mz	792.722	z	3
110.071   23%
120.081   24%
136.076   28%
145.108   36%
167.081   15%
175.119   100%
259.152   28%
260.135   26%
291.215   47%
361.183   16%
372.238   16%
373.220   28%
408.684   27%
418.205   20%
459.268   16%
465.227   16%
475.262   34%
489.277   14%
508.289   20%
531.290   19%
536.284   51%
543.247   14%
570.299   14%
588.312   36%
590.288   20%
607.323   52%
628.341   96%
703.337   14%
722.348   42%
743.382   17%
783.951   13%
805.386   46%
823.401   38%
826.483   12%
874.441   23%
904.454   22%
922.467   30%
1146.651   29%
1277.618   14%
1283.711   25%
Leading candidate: [iTRAQ4plex]-DLYAN[Deamidated]TVLSGGTTM[Oxidation]YPGIADR, probability 50% / [iTRAQ4plex]-DLYAN[Deamidated]TVLSGGTTM[Oxidation]YPGLADR, probability 50%
The sequence fits with Ile and with Leu.
Observed mass: 2375.144 Da
Ions assigned (top candidate): {"Y immonium": 136.076, "intact tag": 145.108, "y1": 175.119, "b1": 260.135, "y3": 361.183, "b2": 373.220, "a3": 508.289, "y5": 531.290, "b3": 536.284, "b4": 607.323, "y6": 628.341, "b5": 722.348, "b6-H2O": 805.386, "b6": 823.401, "y8-CH4SO": 874.441, "b7-H2O": 904.454, "b7": 922.467, "y13-CH4SO": 1277.618}

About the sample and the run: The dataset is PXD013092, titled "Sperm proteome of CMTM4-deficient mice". The biological material was derived from Mus musculus. Sample details: material: sperm; itraq mix: Cmtm4 knockout and wild type. The digestion used trypsin. The mass spectrometer used for acquisition was Q Exactive.